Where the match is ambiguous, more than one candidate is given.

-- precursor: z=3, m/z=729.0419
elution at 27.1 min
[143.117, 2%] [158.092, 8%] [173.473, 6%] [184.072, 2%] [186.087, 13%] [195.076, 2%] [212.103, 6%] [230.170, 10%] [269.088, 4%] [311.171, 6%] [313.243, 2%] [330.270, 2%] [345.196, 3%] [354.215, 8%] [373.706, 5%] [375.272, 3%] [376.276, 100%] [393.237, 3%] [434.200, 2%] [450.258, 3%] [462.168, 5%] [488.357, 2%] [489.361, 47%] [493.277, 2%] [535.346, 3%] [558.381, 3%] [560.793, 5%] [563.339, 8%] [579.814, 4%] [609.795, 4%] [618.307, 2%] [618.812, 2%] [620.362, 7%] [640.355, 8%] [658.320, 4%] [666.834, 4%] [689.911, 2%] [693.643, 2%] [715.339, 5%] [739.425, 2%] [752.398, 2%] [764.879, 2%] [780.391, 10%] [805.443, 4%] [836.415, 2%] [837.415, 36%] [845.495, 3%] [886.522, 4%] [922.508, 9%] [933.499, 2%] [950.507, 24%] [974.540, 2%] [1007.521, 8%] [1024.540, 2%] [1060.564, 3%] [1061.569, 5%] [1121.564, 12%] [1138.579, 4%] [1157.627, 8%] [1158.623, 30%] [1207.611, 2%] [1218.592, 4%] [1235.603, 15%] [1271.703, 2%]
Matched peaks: 376.276 (y1), 489.361 (y2), 640.355 (y3), 739.425 (y4), 393.237 (b1), 450.258 (b2), 563.339 (b3), 620.362 (b4), 780.391 (b5), 837.415 (b6), 950.507 (b7), 1007.521 (b8), 1121.564 (b9), 1235.603 (b10), 933.499 (y6-NH3), 1218.592 (b10-NH3), 535.346 (a3), 752.398 (a5), 922.508 (a7), 1207.611 (a10), 212.103 (internal NP), 311.171 (internal PNV), 462.168 (internal PNVC(+47.98)), 230.170 (cleaved tag)
Best candidate: (+229.16)-YGLGC(+57.02)GIGNNPNVC(+47.98)LK(+229.16) (very likely, 90%)
Modified residues: a TMT 6/10/11-plex tag on the N-terminus, carbamidomethylation on C5, trioxidation on C14 and a TMT 6/10/11-plex tag on K16 | Monoisotopic mass: 2184.1073 Da | Precursor error: -1.6 ppm | Bonds covered: 14 of 15 | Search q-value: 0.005 | Neutral mass: 2184.104 Da | Order not shown by the fragments: P11-N12

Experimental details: Sample organism: Chlamydomonas reinhardtii. Conditions of this sample: material: extracellular vesicles from culture medium. Enzyme used for proteolysis: trypsin. Instrument: Orbitrap Fusion, HCD.